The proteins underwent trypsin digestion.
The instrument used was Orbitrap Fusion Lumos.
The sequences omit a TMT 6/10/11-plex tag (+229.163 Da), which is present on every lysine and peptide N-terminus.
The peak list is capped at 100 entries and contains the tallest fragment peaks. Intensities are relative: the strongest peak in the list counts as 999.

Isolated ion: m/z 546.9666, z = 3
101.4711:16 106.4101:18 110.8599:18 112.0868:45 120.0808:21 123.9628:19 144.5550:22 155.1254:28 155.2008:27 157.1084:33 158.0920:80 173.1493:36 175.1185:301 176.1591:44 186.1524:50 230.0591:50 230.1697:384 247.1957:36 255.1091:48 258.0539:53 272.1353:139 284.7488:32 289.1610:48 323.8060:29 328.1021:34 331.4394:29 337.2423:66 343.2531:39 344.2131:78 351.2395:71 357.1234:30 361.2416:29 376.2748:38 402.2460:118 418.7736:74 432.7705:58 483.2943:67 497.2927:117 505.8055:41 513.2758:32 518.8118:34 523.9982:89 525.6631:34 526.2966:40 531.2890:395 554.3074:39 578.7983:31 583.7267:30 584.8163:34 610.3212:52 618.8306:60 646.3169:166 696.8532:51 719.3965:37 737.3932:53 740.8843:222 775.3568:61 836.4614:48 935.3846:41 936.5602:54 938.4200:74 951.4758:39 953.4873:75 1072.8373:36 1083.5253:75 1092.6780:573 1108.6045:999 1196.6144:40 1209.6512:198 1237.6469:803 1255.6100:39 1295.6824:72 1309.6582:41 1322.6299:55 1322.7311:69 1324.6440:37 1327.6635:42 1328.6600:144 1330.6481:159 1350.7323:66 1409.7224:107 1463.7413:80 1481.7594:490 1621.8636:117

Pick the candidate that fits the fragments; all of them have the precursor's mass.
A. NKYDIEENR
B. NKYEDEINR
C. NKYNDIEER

B, that is, NKYEDEINR. Matched b and y fragment ions: 9 for A, 15 for B and 7 for C.

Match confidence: very high
Fragment ions: 1108.6045 = b5, 1237.6469 = b6, 531.2890 = y4, 230.1697 = intact tag, 175.1185 = y1, 1209.6512 = a6, 646.3169 = y5, 272.1353 = y2-NH3, 402.2460 = y3, 497.2927 = b4²⁺, 158.0920 = y1-NH3, 344.2131 = b1, 938.4200 = y7, 1295.6824 = y8, 351.2395 = b2²⁺, 1322.7311 = a7, 1350.7323 = b7, 775.3568 = y6, 432.7705 = b3²⁺, 610.3212 = b6-H2O²⁺, 289.1610 = y2, 112.0868 = R-NH3 immonium, 157.1084 = y1-H2O, 513.2758 = y4-H2O